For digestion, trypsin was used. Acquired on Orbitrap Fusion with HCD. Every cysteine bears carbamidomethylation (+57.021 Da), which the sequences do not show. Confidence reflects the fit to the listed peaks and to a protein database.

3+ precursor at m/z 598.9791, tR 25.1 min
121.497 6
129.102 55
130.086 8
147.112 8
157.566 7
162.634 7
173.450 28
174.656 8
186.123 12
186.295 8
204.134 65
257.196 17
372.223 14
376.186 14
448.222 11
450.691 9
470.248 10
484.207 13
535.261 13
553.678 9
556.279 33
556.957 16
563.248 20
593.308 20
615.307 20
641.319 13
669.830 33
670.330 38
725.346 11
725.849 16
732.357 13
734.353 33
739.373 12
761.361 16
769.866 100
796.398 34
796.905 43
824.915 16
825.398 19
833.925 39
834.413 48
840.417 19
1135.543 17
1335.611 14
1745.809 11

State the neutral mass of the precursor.
Taking the proton mass 1.00728 off the m/z and then multiplying by 3 gives 1793.915 Da.

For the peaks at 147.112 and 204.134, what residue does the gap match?
A gap of 57.022 fits glycine (G), residue mass 57.021.

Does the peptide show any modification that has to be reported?
No.

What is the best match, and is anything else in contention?
KKAEGGGGGGRPGAPAAGDGK
Match probability: 99%

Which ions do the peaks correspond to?
129.102 (b2²⁺), 130.086 (y1-NH3), 147.112 (y1), 186.123 (y2-H2O), 204.134 (y2), 257.196 (b2), 376.186 (y4), 556.279 (y20³⁺), 593.308 (p-NH3³⁺), 615.307 (y7), 641.319 (y16²⁺), 669.830 (y17²⁺), 670.330 (y17²⁺ 13C), 725.346 (b9-NH3), 725.849 (y18-NH3²⁺), 734.353 (y18²⁺), 761.361 (y19-NH3²⁺), 769.866 (y19²⁺), 796.398 (b19²⁺), 796.905 (b19²⁺ 13C), 824.915 (b20²⁺), 825.398 (y20-NH3²⁺), 833.925 (y20²⁺), 840.417 (y10)